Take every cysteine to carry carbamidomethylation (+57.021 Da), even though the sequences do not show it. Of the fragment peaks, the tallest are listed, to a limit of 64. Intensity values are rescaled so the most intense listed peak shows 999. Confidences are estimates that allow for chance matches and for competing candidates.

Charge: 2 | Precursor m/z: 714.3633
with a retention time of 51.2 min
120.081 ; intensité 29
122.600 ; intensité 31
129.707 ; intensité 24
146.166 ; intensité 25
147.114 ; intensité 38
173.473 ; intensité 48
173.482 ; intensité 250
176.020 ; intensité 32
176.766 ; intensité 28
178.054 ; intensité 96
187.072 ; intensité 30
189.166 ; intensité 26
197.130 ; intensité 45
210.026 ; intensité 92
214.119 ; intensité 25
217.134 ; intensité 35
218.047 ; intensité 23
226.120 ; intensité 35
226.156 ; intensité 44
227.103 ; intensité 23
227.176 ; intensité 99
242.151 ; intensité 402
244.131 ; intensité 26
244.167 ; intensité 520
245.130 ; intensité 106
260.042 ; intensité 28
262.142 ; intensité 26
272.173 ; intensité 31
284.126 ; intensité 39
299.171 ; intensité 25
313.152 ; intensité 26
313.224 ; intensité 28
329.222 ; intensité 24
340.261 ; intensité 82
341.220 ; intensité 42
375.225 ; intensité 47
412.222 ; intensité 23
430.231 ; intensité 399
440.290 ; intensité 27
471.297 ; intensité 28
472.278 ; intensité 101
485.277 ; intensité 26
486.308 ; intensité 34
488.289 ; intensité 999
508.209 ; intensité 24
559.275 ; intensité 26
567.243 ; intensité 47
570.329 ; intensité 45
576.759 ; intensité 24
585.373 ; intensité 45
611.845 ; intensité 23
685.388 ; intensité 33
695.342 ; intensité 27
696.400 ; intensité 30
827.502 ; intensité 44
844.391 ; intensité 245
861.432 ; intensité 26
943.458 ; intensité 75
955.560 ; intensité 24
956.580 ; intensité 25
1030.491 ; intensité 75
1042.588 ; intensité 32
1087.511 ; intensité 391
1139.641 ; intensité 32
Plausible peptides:
1) GALVGSVMPGEPADK: secure, 99%
Modifications: none
Precursor error: -0.4 ppm
Share of listed intensity explained: 35%
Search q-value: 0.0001
From protein: Probable periplasmic serine endoprotease DegP-like (DVU_1468, Q72C16)
Species: Nitratidesulfovibrio vulgaris
Observed mass: 1426.712 Da
Explained peaks: 147.114 [y1], 242.151 [b3], 244.131 [y2-H2O], 262.142 [y2], 284.126 [internal PGE], 313.224 [a4], 341.220 [b4], 412.222 [y4-H2O], 430.231 [y4], 485.277 [b6], 559.275 [y5], 567.243 [internal PGEPAD], 695.342 [y7-H2O], 844.391 [y8], 943.458 [y9], 1030.491 [y10], 1087.511 [y11]

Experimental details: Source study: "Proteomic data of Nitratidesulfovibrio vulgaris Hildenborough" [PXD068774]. The sample was taken from Nitratidesulfovibrio vulgaris str. Hildenborough. Conditions of this sample: strain: Hildenborough DSM 644; material: whole cell pellet; treatment: no sulfamethoxazole; dose: 0 µM; medium: hydrogen, acetate, sulfate; time: day 31, late stationary phase; extract: tryptic digest of crude extract. Enzyme: trypsin. Mass spectrometer: Orbitrap Fusion. Fragmentation method: HCD.